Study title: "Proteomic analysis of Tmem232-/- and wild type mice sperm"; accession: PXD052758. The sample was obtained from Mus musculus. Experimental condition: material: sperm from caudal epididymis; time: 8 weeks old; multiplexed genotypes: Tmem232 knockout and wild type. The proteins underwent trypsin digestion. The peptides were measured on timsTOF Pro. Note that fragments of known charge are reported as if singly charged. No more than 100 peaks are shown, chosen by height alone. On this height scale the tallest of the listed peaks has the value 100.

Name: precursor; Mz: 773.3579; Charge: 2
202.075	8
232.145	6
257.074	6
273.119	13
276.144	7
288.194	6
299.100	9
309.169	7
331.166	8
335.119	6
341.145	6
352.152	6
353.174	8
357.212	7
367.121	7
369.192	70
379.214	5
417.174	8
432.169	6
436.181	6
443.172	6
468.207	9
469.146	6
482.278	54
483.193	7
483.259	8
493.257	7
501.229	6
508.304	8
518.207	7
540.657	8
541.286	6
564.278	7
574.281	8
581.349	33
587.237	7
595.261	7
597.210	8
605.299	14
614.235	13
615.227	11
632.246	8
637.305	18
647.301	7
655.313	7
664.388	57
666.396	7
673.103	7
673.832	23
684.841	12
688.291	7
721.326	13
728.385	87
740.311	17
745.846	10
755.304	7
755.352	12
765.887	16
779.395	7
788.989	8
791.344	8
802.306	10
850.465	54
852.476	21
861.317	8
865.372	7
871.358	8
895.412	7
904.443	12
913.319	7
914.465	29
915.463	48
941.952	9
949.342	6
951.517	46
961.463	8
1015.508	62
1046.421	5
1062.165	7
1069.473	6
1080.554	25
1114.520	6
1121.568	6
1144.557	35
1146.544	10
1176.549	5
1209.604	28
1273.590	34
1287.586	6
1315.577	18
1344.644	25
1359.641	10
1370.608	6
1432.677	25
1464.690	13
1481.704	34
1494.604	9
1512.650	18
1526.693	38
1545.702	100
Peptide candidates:
1. NSAEETWM[Oxidation]VIHGR, probability 99%
Calculated mass: 1544.7042 Da | Precursor mass error: -1.9 ppm | Matched intensity: 52% | Backbone bonds with an ion: 9 of 12 | Protein: Cytochrome b5 type B (Cyb5b, Q9CQX2) | Protein's organism: Mus musculus | Residues whose order the peaks leave open: N1-S2, H11-R13
Peak annotations:
1545.702	precursor
728.385	y_6
369.192	y_3
1015.508	y_8
664.388	y_6-CH4SO
482.278	y_4
850.465	y_7-CH4SO
951.517	y_8-CH4SO
1144.557	y_9
1273.590	y_10
581.349	y_5
914.465	y_7
1209.604	y_10-CH4SO
1080.554	y_9-CH4SO
1344.644	y_11
637.305	y_10^2+
605.299	y_10-CH4SO^2+
614.235	b_6-H2O
273.119	b_3
615.227	b_6-NH3
632.246	b_6
417.174	internal-ETW
564.278	y_9-NH3^2+
1046.421	b_9-H2O